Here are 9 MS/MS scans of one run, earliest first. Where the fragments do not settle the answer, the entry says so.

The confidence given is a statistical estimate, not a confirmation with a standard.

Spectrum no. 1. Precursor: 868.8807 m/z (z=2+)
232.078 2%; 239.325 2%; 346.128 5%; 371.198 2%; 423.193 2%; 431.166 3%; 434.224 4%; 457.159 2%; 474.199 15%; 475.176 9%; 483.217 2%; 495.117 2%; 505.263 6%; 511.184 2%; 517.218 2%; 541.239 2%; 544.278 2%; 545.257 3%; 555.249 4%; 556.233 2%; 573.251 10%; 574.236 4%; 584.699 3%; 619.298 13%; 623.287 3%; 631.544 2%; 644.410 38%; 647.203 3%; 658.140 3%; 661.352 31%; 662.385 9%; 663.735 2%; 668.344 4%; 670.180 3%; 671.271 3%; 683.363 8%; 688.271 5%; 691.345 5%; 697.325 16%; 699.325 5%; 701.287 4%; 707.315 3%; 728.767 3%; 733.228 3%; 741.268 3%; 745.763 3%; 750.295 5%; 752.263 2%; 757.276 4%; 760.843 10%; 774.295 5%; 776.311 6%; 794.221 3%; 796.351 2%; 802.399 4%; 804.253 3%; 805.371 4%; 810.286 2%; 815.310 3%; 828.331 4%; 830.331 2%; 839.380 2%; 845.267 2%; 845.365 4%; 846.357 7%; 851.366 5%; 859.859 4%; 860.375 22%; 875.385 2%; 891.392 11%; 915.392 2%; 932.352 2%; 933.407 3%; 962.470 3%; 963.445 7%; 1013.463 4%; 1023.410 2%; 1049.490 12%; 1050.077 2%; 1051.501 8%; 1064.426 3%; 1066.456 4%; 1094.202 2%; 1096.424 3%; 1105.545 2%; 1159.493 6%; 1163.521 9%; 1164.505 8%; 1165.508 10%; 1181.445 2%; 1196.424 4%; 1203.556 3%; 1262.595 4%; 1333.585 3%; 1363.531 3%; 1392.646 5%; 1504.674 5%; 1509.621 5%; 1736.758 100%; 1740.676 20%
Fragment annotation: 434.224 (y4), 505.263 (y5), 619.298 (y6), 962.470 (y10), 1049.490 (y11), 1163.521 (y12), 1262.595 (y13), 760.843 (y15++), 346.128 (b3), 475.176 (b4), 574.236 (b5), 688.271 (b6), 846.357 (b8), 623.287 (y13-NH3++), 457.159 (b4-H2O), 556.233 (b5-H2O), 828.331 (b8-H2O), 860.375 (parent-NH3++), 1736.758 (parent)
First choice: SEQ(+0.98)EVNSASNANAGTEK
Est. probability: 0.98
Cleavages seen: 10 of 16
From protein: Peptidase M1 membrane alanine aminopeptidase domain-containing protein (SAMN05444388_104142, A0A1M5MDU4)
Protein positions: 298-314
Species: Flavobacterium johnsoniae

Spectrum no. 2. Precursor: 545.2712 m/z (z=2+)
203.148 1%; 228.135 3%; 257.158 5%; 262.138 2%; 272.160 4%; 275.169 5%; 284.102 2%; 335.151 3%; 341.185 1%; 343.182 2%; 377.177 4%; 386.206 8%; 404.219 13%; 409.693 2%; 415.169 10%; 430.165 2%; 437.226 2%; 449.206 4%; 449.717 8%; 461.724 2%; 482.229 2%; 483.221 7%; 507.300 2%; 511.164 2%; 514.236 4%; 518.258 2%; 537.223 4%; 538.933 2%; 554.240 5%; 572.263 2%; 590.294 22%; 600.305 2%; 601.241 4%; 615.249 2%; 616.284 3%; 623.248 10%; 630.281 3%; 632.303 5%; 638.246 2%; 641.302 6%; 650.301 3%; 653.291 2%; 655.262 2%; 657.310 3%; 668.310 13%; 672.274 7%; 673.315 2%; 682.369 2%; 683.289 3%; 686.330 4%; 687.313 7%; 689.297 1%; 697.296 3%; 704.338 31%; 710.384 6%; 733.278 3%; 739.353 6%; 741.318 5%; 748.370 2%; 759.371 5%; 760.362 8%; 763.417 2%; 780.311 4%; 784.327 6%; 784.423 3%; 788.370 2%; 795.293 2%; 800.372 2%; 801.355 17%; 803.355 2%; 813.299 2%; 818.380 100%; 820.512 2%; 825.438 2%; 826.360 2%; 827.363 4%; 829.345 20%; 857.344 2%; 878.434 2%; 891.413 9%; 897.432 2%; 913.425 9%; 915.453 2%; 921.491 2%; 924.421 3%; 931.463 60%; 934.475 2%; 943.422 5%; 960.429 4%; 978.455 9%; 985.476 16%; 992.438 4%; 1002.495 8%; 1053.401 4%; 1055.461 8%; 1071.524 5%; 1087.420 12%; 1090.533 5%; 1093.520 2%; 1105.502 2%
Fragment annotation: 275.169 (y2), 404.219 (y3), 590.294 (y4), 704.338 (y5), 818.380 (y6), 409.693 (y6++), 931.463 (y7), 1002.495 (y8), 272.160 (b3), 386.206 (b4), 686.330 (b6), 943.422 (b8), 687.313 (y5-NH3), 800.372 (y6-H2O), 801.355 (y6-NH3), 985.476 (y8-NH3), 482.229 (b5-H2O), 483.221 (b5-NH3), 668.310 (b6-H2O), 228.135 (int IN)
First choice: SAINNWEQK
Est. probability: 0.99
Cleavages seen: 8 of 8
From protein: Large ribosomal subunit protein uL22 (rplV, A5FMZ5)
Protein positions: 70-78
Species: Flavobacterium johnsoniae
Cleavage: one end was not made by the enzyme

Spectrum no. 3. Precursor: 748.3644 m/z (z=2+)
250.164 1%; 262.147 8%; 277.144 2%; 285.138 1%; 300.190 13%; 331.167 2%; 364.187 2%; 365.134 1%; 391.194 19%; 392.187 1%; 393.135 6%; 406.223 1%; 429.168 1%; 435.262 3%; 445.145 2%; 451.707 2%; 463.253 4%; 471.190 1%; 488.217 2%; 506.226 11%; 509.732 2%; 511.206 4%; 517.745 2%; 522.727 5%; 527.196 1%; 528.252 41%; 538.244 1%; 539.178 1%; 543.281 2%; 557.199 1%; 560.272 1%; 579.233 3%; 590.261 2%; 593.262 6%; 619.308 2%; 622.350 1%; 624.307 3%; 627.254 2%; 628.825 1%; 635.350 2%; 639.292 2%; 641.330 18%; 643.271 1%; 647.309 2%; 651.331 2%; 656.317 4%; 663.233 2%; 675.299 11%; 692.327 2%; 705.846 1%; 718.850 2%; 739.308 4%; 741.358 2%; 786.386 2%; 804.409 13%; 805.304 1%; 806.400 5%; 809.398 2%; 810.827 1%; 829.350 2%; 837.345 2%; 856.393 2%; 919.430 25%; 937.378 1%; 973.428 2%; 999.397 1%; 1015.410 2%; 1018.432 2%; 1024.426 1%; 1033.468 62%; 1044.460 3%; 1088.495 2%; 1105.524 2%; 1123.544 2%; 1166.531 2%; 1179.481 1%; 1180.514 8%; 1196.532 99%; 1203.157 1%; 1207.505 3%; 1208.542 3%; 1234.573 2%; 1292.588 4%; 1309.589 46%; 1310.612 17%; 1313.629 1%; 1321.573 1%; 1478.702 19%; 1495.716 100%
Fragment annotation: 262.147 (y2), 391.194 (y3), 528.252 (y4), 641.330 (y5), 804.409 (y6), 919.430 (y7), 1033.468 (y8), 1196.532 (y9), 300.190 (b3), 463.253 (b4), 692.327 (b6), 1105.524 (b9), 1234.573 (b10), 624.307 (y5-NH3), 786.386 (y6-H2O), 451.707 (y7-NH3++), 590.261 (y9-NH3++), 1292.588 (y10-NH3), 560.272 (b5-NH3), 675.299 (b6-NH3), 1088.495 (b9-NH3), 435.262 (a4), 1495.716 (parent), 506.226 (int IYND)
First choice: SVIYNDYIHESR
Est. probability: 0.99
Cleavages seen: 8 of 11
From protein: TonB-dependent receptor, plug (Fjoh_0252, A5FND7)
Protein positions: 405-416
Species: Flavobacterium johnsoniae
Cleavage: one end was not made by the enzyme

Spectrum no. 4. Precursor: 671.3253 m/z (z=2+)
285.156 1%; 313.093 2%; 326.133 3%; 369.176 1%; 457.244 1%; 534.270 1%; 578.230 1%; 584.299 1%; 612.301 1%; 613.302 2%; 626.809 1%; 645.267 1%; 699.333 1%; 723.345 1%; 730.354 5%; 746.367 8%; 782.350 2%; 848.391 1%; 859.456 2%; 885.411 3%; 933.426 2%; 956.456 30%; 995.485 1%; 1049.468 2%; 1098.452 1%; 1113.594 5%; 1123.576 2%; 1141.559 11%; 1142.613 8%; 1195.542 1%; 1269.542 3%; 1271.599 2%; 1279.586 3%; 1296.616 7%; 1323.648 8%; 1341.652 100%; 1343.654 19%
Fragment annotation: 457.244 (y3), 730.354 (y5), 956.456 (y7), 1141.559 (y8), 612.301 (b5), 699.333 (b6), 885.411 (b7), 1195.542 (b9), 1123.576 (y8-H2O), 626.809 (y9-H2O++), 369.176 (b3-NH3), 1341.652 (parent)
First choice: AEK(+57.02)PESWYFK
Est. probability: 0.75

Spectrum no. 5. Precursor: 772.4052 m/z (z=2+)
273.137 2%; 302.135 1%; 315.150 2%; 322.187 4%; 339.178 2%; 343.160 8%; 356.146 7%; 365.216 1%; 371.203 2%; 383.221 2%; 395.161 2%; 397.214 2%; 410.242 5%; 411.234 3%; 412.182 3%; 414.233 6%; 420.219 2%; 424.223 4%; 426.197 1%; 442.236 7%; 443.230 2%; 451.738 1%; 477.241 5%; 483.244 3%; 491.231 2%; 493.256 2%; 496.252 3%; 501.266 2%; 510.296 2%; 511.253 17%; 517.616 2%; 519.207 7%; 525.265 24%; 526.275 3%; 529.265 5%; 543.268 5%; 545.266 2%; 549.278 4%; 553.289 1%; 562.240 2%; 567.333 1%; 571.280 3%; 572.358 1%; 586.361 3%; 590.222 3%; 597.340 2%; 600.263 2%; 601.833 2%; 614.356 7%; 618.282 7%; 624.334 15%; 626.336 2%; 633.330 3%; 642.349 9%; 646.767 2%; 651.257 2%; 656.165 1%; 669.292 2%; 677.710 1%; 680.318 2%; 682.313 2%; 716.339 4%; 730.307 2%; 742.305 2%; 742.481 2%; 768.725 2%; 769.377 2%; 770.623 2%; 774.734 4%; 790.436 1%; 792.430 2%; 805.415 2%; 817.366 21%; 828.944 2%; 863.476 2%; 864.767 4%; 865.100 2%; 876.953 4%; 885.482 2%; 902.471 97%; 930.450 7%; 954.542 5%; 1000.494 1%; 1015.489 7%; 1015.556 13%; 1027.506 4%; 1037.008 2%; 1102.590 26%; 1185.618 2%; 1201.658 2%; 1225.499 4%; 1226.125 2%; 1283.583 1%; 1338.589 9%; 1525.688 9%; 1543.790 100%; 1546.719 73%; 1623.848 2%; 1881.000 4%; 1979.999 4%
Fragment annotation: 420.219 (y4), 477.241 (y5), 633.330 (y7), 805.415 (y9), 902.471 (y10), 451.738 (y10++), 1015.556 (y11), 1102.590 (y12), 1201.658 (y13), 343.160 (b4), 442.236 (b5), 529.265 (b6), 642.349 (b7), 443.230 (y10-NH3++), 424.223 (b5-H2O), 511.253 (b6-H2O), 624.334 (b7-H2O), 792.430 (b9-H2O), 414.233 (a5), 501.266 (a6), 614.356 (a7), 302.135 (int DVS)
First choice: AGVDVSIPATGVGGSTR
Est. probability: 0.99
Cleavages seen: 8 of 16
From protein: TonB-linked outer membrane protein, SusC/RagA family (SAMN05444388_10231, A0A1M5IDF3)
Protein positions: 141-157
Species: Flavobacterium johnsoniae
Cleavage: one end was not made by the enzyme

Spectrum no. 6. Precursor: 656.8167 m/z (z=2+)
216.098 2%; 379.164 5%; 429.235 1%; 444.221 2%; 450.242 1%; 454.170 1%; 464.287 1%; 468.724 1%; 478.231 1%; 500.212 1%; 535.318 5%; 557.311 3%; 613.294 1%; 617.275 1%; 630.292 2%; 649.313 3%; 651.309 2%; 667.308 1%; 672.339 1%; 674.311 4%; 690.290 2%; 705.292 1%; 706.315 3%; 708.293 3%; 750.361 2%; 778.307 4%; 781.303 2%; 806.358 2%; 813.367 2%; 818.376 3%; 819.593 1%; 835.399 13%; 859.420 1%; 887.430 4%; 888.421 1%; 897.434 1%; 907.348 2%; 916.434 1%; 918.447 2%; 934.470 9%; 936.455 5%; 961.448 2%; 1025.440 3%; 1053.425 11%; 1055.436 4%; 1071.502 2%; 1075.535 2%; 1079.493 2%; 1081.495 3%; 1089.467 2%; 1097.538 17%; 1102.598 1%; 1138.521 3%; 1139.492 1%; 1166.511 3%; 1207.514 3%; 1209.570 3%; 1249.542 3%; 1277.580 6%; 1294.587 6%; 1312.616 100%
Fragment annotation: 464.287 (y4), 535.318 (y5), 672.339 (y6), 835.399 (y7), 934.470 (y8), 1097.538 (y9), 613.294 (y10++), 216.098 (b2), 379.164 (b3), 478.231 (b4), 778.307 (b6), 1053.425 (b9), 1166.511 (b10), 818.376 (y7-NH3), 1025.440 (a9), 1138.521 (a10), 1312.616 (parent)
First choice: SQYVYDAGFIK + a sodium ion in place of a proton (+21.982 Da) (site open)
Est. probability: 0.90
From protein: SusC-like TonB-dependent receptor (Fjoh_0403, A5FMY7)
Protein positions: 997-1007
Species: Flavobacterium johnsoniae

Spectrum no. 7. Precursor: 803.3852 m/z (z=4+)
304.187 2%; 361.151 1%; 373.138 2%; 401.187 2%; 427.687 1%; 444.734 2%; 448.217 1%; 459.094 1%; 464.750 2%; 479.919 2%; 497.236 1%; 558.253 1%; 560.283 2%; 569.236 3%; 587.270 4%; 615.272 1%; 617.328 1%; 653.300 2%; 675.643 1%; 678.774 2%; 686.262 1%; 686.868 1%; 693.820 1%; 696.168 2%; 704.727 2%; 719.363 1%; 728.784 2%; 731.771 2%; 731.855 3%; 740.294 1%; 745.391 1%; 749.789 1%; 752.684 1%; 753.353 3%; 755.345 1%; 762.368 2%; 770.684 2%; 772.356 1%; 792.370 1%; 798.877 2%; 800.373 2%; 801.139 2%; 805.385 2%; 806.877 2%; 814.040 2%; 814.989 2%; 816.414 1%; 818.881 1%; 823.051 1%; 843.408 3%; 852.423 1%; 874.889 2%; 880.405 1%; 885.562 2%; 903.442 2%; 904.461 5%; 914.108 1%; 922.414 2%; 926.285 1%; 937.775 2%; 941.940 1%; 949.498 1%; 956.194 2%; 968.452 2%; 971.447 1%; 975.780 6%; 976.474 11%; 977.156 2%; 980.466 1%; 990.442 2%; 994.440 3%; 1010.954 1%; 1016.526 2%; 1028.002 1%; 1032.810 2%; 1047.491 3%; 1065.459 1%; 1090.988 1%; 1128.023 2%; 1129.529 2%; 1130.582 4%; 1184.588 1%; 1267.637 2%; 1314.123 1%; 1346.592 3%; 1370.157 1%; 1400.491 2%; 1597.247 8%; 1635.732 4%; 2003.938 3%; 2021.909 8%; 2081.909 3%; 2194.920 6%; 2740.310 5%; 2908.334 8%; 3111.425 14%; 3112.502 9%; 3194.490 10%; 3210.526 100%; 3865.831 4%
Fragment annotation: -
First choice: unknown

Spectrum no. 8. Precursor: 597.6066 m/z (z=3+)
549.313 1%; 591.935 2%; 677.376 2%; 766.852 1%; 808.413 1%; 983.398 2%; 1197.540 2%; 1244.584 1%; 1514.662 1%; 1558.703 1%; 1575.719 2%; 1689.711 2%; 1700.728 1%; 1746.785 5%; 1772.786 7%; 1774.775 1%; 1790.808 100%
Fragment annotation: 549.313 (y4), 677.376 (y5), 808.413 (y6), 1244.584 (y10), 1575.719 (y13), 983.398 (b9), 1558.703 (y13-NH3), 591.935 (parent-NH3+++), 1790.808 (parent)
First choice: TNTTEVGLEMQFLNR + a calcium ion in place of two protons (+37.947 Da) (site open)
Est. probability: 0.40

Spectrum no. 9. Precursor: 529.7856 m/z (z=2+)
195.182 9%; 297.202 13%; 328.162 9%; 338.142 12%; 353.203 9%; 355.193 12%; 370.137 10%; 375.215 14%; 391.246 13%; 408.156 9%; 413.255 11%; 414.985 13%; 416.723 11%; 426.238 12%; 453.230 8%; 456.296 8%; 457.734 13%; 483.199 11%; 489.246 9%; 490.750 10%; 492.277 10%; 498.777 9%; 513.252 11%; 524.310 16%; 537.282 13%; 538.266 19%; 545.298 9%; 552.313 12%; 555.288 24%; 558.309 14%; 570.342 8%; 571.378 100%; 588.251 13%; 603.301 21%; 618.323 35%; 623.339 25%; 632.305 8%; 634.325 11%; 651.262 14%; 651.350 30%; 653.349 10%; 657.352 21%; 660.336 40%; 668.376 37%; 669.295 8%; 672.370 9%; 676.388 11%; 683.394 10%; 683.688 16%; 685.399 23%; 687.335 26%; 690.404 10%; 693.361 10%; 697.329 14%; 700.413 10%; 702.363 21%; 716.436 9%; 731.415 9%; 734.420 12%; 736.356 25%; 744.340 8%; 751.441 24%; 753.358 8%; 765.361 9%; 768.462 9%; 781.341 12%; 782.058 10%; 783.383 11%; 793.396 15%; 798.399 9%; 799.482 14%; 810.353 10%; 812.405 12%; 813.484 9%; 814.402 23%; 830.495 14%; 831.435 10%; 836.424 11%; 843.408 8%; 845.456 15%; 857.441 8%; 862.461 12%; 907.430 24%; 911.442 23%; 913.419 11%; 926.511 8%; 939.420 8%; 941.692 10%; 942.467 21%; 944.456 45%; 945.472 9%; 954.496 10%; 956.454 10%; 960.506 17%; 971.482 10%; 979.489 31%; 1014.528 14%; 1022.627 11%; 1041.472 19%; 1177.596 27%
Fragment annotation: -
First choice: not identified

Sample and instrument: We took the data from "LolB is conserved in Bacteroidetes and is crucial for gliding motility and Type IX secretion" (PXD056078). Sample source (organism): Flavobacterium johnsoniae. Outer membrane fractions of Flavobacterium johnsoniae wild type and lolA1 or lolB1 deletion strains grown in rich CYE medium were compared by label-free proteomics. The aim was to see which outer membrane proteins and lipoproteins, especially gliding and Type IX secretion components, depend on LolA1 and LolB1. The peptides come from proteins digested with trypsin. MS used: timsTOF Pro.